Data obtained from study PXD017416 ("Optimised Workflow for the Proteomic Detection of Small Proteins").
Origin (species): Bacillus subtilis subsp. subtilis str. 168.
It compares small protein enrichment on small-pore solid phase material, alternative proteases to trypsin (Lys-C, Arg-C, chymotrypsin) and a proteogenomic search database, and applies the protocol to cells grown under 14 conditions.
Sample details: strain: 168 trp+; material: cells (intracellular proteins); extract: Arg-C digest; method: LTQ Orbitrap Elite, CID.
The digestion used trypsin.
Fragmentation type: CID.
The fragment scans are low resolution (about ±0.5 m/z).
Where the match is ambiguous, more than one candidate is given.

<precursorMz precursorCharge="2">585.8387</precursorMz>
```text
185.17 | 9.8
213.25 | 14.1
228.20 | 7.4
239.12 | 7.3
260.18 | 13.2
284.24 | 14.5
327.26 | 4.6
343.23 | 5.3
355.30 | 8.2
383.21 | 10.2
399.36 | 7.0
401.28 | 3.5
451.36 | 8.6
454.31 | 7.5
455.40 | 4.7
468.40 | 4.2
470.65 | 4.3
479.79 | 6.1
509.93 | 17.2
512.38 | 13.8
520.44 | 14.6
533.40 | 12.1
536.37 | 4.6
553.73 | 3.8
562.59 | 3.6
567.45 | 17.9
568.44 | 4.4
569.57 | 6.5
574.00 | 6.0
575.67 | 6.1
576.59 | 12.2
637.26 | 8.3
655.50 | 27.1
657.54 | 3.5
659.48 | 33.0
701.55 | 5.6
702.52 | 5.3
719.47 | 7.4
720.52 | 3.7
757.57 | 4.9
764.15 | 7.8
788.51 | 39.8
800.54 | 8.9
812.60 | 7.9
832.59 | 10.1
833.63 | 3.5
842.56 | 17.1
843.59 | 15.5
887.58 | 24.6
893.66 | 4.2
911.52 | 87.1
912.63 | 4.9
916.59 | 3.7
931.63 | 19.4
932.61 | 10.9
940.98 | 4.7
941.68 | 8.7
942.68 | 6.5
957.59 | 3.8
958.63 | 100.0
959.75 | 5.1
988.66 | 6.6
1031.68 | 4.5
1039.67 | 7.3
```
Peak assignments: 185.17 (a2); 213.25 (b2); 260.18 (y2); 284.24 (b3); 355.30 (a4); 383.21 (b4); 479.79 (y9++); 512.38 (b5); 520.44 (b10++); 536.37 (y10++); 659.48 (y6); 788.51 (y7); 812.60 (b8); 887.58 (y8); 893.66 (b9-H2O); 911.52 (b9); 912.63 (b9 isotope); 958.63 (y9); 959.75 (y9 isotope); 1039.67 (b10)
Suggested sequence: VIAVEGDQVKL
How sure: secure
Monoisotopic mass: 1169.6656 Da; Precursor error: -2.3 ppm; Intensity explained: 55%; Bond coverage: 8 of 10; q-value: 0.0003; Protein's organism: Bacillus subtilis; Cleavage: one end was not made by the enzyme; Residues whose order the peaks leave open: G6-Q8